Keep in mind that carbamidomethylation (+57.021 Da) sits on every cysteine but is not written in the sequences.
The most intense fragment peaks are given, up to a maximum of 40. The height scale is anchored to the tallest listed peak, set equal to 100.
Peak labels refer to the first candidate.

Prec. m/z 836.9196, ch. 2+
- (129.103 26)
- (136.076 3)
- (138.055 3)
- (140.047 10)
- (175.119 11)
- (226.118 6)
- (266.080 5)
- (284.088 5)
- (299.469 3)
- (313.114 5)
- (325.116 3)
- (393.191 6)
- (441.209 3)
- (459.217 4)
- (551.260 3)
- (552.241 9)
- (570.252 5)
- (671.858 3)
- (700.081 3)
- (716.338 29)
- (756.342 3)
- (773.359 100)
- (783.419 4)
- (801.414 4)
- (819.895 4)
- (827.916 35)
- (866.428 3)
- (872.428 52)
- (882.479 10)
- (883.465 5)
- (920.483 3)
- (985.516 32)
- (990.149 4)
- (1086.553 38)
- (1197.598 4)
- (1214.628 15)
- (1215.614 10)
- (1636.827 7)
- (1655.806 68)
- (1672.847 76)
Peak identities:
- 175.119: y1
- 393.191: y3
- 716.338: y6
- 773.359: y7
- 872.428: y8
- 985.516: y9
- 1086.553: y10
- 1214.628: y11
- 671.858: y12++
- 459.217: b4
- 801.414: b7
- 756.342: y7-NH3
- 1197.598: y11-NH3
- 313.114: b3-H2O
- 441.209: b4-H2O
- 570.252: b5-NH3
- 882.479: b8-H2O
- 883.465: b8-NH3
- 827.916: precursor-H2O++
Peptide candidates:
- QSDKQTLVGPPESMR (confidence 0.99)
PTMs: none
Theoretical neutral mass: 1671.8250 Da
Error: -0.2 ppm
Bond coverage: 9 of 14
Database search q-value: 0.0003
From protein: PCI domain-containing protein (NEMVEDRAFT_v1g20376, A7S347)
Position in protein: 667-681
Species: Nematostella vectensis
Order taken from the database: Q1-D3, P10-E12, S13-M14

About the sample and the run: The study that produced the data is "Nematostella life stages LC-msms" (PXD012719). The sample was prepared from Nematostella vectensis. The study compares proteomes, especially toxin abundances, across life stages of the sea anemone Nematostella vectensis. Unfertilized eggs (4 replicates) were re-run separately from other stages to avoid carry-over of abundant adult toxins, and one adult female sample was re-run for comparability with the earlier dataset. Digested with trypsin. Instrument for these spectra: Q Exactive. Fragments with a clear isotope pattern were recalculated as singly charged ions.